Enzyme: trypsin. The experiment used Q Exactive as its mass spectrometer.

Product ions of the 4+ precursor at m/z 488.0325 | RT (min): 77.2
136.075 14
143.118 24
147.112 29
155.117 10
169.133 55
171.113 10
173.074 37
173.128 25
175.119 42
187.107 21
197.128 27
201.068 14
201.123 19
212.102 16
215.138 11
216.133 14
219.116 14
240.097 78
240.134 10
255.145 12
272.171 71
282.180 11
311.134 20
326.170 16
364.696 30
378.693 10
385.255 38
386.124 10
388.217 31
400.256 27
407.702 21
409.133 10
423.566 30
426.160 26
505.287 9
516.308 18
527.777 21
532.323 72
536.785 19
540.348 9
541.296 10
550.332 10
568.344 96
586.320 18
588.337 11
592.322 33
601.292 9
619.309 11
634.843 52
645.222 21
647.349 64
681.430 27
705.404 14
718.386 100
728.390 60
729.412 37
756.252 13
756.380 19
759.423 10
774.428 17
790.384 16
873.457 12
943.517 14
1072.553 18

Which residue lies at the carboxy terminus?
Lysine, K.

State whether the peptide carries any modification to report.
No, there is none to report.

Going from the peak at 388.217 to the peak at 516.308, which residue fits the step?
Peak-to-peak difference 128.091; matches lysine (K), residue mass 128.095.

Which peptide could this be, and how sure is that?
KSLAPALPVESKPDKPSGK
Confidence: 0.99
Other possibilities: nothing close

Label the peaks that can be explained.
{"y_1": 147.112, "y_2-17": 187.107, "b_2": 216.133, "int(APA)": 240.134, "int(LAP)": 282.180, "int(PVE)": 326.170, "y_7^2+": 364.696, "y_4": 388.217, "b_4": 400.256, "y_12^3+": 423.566, "y_5": 516.308, "y_10-18^2+": 527.777, "y_10^2+": 536.785, "a_6": 540.348, "int(PVESK)": 541.296, "b_6-18": 550.332, "b_6": 568.344, "y_11^2+": 586.320, "y_12^2+": 634.843, "b_7": 681.430, "y_14-17^2+": 718.386, "y_7": 728.390, "y_9": 943.517, "y_10": 1072.553}